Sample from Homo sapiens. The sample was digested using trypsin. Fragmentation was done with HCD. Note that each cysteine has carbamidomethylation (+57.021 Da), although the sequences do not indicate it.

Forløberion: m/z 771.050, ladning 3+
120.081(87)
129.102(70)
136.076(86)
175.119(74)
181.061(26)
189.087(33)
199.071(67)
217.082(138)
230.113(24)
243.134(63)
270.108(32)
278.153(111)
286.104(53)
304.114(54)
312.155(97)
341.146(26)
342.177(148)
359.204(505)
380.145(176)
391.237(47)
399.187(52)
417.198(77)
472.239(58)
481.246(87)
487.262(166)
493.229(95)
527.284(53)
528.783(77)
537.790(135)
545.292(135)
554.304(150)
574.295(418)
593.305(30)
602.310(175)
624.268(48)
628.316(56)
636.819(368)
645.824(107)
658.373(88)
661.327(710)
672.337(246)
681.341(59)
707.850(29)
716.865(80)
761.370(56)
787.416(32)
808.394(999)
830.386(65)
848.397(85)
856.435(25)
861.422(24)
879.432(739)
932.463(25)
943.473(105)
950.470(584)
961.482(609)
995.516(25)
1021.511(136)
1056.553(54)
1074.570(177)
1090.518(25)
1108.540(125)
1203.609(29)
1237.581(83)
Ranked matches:
#1 TDSIKN(deam)TSLIESAAAFSSQPSR (99%)
PTMs: deamidation on N6
Molecular formula: C97H159N27O38
Calculated mass: 2310.1339 Da
Backbone bonds with an ion: 18 of 21
Precursor neutral mass: 2310.128 Da
Order taken from the database: T1-D2, N6-T7, P20-S21
Annotated peaks:
120.081 → imm. F
175.119 → y1
189.087 → a2
199.071 → b2-H2O
217.082 → b2
230.113 → internal-SAA
243.134 → internal-IE
286.104 → b3-H2O
304.114 → b3
342.177 → y3-NH3
359.204 → y3
399.187 → b4-H2O
417.198 → b4
472.239 → b9-H2O^2
481.246 → b9^2
487.262 → y4
527.284 → b5-H2O
528.783 → b10-H2O^2
537.790 → b10^2
545.292 → b5
574.295 → y5
593.305 → b11-H2O^2
602.310 → b11^2
636.819 → b12-H2O^2
645.824 → b12^2
661.327 → y6
672.337 → b13-H2O^2
681.341 → b13^2
707.850 → b14-H2O^2
716.865 → b14^2
761.370 → b7
808.394 → y7
830.386 → b8-H2O
848.397 → b8
861.422 → y8-H2O
879.432 → y8
932.463 → y9-H2O
943.473 → b9-H2O
950.470 → y9
961.482 → b9
995.516 → y19-H2O^2
1021.511 → y10
1056.553 → b10-H2O
1074.570 → b10
1090.518 → y11-H2O
1108.540 → y11
1203.609 → b11
1237.581 → y12